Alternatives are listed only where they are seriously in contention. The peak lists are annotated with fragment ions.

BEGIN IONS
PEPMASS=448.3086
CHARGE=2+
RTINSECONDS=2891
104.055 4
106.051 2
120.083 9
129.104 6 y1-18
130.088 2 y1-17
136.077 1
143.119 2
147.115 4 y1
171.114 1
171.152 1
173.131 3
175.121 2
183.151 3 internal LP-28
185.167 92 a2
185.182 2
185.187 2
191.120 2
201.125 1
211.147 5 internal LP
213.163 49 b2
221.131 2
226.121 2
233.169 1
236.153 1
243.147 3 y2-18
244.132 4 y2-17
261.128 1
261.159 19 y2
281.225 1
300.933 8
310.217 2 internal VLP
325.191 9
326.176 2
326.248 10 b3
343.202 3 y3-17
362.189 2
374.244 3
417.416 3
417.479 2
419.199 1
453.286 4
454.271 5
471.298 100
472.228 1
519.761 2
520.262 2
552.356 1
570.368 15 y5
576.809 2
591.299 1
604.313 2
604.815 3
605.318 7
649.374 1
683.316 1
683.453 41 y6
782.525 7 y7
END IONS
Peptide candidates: {"LVLPIVNK": "99%"}
Mods: none
Formula: C43H78N10O10
Precursor mass error: +13.8 ppm
Explained intensity: 57%
Bond coverage: 5 of 7
Protein: Valine--tRNA ligase (valS, A0AAW8RCY7)
Taxon: Carnobacterium divergens
Precursor neutral mass: 894.603 Da
Termini: one end was not made by the enzyme
Order not shown by the fragments: P4-V6

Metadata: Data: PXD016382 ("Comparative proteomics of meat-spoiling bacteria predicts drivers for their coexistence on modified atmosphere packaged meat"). Sample conditions: material: bacterial cells; medium: meat simulation medium; time: exponential growth phase. Enzymatic digestion was performed using trypsin. The instrument was Q Exactive HF-X, and the fragmentation method was HCD.